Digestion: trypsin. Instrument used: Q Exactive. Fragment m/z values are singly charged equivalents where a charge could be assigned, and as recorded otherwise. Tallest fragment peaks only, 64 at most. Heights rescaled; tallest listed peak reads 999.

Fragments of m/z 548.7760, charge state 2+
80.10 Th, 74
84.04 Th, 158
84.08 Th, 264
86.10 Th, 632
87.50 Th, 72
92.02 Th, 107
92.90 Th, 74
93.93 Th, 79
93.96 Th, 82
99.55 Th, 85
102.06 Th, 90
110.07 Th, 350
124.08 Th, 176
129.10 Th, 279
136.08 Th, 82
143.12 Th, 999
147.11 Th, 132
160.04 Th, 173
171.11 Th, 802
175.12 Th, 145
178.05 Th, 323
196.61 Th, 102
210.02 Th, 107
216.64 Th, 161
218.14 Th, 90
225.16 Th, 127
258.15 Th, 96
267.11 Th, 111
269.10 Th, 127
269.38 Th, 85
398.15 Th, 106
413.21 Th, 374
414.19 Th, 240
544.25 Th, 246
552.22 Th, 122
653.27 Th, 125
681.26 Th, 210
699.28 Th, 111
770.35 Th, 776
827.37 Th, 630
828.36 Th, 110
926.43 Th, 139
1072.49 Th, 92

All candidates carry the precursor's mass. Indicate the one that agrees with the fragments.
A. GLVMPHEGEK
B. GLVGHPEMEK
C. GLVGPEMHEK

C
Matching b and y ions: 5 for A, 6 for B and 8 for C.

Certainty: secure, 99%
Peak assignments:
m/z 147.11: y1
m/z 413.21: y3
m/z 544.25: y4
m/z 770.35: y6
m/z 827.37: y7
m/z 414.19: y7^2
m/z 926.43: y8
m/z 171.11: b2
m/z 129.10: y1-18
m/z 258.15: y2-18
m/z 143.12: a2
m/z 267.11: int HE
m/z 269.10: int MH
m/z 398.15: int EMH
m/z 84.04: imm E-18
m/z 84.08: imm K-17
m/z 86.10: imm L/I
m/z 102.06: imm E
m/z 110.07: imm H